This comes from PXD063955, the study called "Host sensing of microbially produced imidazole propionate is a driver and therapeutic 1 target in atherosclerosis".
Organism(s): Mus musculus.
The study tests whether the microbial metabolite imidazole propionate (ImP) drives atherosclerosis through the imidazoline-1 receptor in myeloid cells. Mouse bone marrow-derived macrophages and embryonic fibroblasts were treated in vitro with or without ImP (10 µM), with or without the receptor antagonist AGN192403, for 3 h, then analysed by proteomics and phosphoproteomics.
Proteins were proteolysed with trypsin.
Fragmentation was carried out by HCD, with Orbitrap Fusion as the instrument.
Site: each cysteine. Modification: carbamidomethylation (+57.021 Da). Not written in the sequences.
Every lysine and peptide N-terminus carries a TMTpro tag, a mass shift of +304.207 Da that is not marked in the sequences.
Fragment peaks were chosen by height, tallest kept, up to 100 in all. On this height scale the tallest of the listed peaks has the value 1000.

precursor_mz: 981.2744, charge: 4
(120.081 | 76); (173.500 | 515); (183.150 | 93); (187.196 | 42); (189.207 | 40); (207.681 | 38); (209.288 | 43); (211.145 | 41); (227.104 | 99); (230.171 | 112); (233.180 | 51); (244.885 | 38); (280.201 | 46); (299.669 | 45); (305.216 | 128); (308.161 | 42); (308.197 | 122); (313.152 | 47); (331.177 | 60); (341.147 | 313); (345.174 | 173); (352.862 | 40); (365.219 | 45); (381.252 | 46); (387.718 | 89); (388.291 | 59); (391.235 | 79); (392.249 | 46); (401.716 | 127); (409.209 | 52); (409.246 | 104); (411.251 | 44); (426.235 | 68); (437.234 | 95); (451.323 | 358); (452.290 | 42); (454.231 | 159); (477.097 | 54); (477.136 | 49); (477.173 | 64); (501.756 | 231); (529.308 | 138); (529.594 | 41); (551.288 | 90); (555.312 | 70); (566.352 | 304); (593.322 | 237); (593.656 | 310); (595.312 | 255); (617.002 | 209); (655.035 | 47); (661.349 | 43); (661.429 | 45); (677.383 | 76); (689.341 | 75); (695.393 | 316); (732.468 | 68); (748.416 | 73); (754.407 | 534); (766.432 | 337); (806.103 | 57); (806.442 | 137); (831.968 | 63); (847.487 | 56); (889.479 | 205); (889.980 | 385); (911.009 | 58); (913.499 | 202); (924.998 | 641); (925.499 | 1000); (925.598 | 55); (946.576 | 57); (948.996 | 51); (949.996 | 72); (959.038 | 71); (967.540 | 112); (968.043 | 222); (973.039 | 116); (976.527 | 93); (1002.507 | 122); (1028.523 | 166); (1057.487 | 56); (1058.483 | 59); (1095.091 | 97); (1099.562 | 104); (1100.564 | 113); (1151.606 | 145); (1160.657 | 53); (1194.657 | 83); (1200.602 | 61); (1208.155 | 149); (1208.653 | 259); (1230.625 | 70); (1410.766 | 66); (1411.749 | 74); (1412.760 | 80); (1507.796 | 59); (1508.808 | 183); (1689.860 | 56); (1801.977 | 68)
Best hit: SHCIAEVEKDAIPENLPPLTADFAEDK (confidence 0.99)
Modifications: only the fixed ones | Formula: C155[13C]21H280N36[15N]6O55S | Calculated mass: 3921.0652 Da | Mass error: +0.9 ppm | Share of listed intensity explained: 69% | Cleavages seen: 22 of 26
Peak labels: y1 +K at 451.323, y2 +D at 566.352, y3 +E at 695.393, y4 +A at 766.432, y5 +F at 913.499, y6 +D at 1028.523, y7 +A at 1099.562, y8 +T at 1200.602, y10 +PL at 1410.766, y11 +P at 1507.796, y11++ at 754.407, b1 +S at 392.249, b2 +H at 529.308, b3 +C at 689.341, b3++ at 345.174, b4++ +I at 401.716, b5++ +A at 437.234, b6 +E at 1002.507, b6++ at 501.756, b7++ +V at 551.288, b8 +E at 1230.625, b9++ +K at 831.968, b10++ +D at 889.479, b10+++ at 593.322, b11++ +A at 924.998, b11+++ at 617.002, b15++ at 1151.606, b16++ +L at 1208.155, y3-H2O at 677.383, y4-H2O at 748.416, a3 at 661.349, int. IP-CO at 183.150, int. IP at 211.145, int. PE at 227.104, int. LPP at 308.197, int. PEN at 341.147, int. PPLT at 409.246, int. IPEN at 454.231, int. PPLTAD at 595.312, int. VEK at 661.429, F immonium at 120.081, cleaved tag at 305.216, b10+++ 13C at 593.656, b10++ 13C at 889.980, b11++ 13C at 925.499, y7 13C at 1100.564, b16++ 13C at 1208.653